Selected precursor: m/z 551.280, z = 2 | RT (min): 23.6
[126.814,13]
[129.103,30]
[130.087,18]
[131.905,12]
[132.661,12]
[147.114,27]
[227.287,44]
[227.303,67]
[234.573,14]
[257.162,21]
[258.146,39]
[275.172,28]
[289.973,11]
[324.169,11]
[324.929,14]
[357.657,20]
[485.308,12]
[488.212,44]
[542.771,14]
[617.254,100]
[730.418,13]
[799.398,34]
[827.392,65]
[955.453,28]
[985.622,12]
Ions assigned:
mz,ion
129.10,y1-H2O
130.09,y1-NH3
147.11,y1
257.16,y2-H2O
258.15,y2-NH3
275.17,y2
357.66,b6(2+)
485.31,y4
488.21,b4
542.77,precursor-NH3(2+)
617.25,b5
799.40,a7
827.39,b7
955.45,b8
Best candidate: RTDDEPLQK (confidence 99%)
Mods: none; Calculated monoisotopic mass: 1100.5462 Da; Explained intensity: 68%; Bond coverage: 5 of 8; Order taken from the database: R1-D4

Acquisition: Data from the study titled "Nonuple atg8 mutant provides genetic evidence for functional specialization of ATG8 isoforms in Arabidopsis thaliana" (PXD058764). This one is from Arabidopsis thaliana. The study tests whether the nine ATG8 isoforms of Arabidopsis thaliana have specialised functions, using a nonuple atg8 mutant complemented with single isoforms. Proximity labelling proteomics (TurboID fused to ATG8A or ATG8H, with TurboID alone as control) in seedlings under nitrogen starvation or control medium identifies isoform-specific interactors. Experimental condition: strain: Col-0; material: seedlings, 7-day-old; extract: streptavidin pull-down of biotinylated proteins, on-bead trypsin digest. Protease for the digest: trypsin. Mass spectrometer Orbitrap Exploris 480, fragmentation HCD.